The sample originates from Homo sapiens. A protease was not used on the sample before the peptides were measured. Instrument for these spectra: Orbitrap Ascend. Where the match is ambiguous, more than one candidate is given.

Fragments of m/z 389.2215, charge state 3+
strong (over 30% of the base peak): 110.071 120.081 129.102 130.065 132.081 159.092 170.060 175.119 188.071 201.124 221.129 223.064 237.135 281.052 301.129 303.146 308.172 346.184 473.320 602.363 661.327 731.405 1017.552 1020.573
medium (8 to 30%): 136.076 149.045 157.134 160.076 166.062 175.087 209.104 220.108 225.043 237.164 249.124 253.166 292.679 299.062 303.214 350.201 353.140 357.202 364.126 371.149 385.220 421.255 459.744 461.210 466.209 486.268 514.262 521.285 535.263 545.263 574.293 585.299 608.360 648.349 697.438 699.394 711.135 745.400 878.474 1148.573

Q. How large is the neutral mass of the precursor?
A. 1164.643 Da, where the mass equals 3 times (m/z − 1.00728).

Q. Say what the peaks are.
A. 535.26 = y4 | 648.35 = y5 +L | 745.40 = y6 +P | 237.14 = b2 +VH | 308.17 = b3 +A | 421.26 = b4 +I | 110.07 = H immonium | 159.09 = W immonium

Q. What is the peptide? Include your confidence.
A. VHAIPLRSSW
How sure: 99%
Apparently also in the isolation window: WTFEEGIKR [z=3] - 175.12 = y1 | 303.21 = y2 | 473.32 = y4 | 602.36 = y5 | 731.41 = y6 | 878.47 = y7